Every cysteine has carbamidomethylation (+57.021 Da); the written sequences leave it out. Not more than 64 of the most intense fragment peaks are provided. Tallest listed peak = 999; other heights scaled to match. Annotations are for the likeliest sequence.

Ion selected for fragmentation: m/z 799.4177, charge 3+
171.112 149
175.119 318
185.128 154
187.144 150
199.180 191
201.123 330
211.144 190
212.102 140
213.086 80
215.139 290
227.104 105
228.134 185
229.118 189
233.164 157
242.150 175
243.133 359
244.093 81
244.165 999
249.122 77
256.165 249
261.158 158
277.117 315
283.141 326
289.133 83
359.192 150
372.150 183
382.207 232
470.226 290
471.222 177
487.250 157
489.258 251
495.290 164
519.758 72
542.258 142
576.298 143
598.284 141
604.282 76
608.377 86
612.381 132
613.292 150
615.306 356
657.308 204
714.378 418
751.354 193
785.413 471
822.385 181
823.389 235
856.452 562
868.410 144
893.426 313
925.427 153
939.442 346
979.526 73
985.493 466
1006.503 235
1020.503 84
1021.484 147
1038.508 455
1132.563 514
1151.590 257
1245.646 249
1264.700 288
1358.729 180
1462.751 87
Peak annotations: 171.112: internal AV, 201.123: internal DL-CO, 211.144: internal LP, 212.102: internal PN, 213.086: internal DP, 215.139: a2, 228.134: internal VQ, 229.118: internal DL, 233.164: internal LF-CO, 242.150: internal AAV, 243.133: b2, 244.093: internal QD, 244.165: y2, 249.122: internal FE-CO, 261.158: internal LF, 277.117: internal FE, 283.141: internal PNA, 359.192: y3, 372.150: internal QQD, 382.207: internal PNAV, 470.226: y4-NH3, 471.222: internal VQQD, 487.250: y4, 495.290: internal PNAVL, 598.284: y5-NH3, 608.377: internal PNAVLL, 615.306: y5, 657.308: b6, 714.378: y6, 785.413: y7, 856.452: y8, 868.410: b8, 939.442: b9, 985.493: y9, 1020.503: b10-H2O, 1021.484: b10-NH3, 1038.508: b10, 1132.563: y10, 1151.590: b11, 1245.646: y11, 1358.729: y12
Putative IDs:
- LEEGDLPNAVLLFEAAVQQDPK, probability 99%
Modifications: none; Formula: C107H170N26O36; Calculated monoisotopic mass: 2395.2271 Da; Bonds covered: 15 of 21; Precursor neutral mass: 2395.231 Da

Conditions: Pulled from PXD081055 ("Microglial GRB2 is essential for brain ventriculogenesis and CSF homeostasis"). The sample comes from Mus musculus. The study asks how loss of the adaptor protein GRB2 in microglia affects brain development and cerebrospinal fluid homeostasis. Whole brains from control (Grb2 fl/fl) mice and hydrocephalic mice with microglia-specific Grb2 deletion (Cx3cr1-Cre Grb2 fl/fl) were compared by label-free proteomics. Recorded for this sample: material: whole brain; genotype: microglia-specific Grb2 knockout (Cx3cr1-Cre Grb2 fl/fl); health: hydrocephalus. Protease for the digest: trypsin. Measured on Q Exactive Plus (HCD).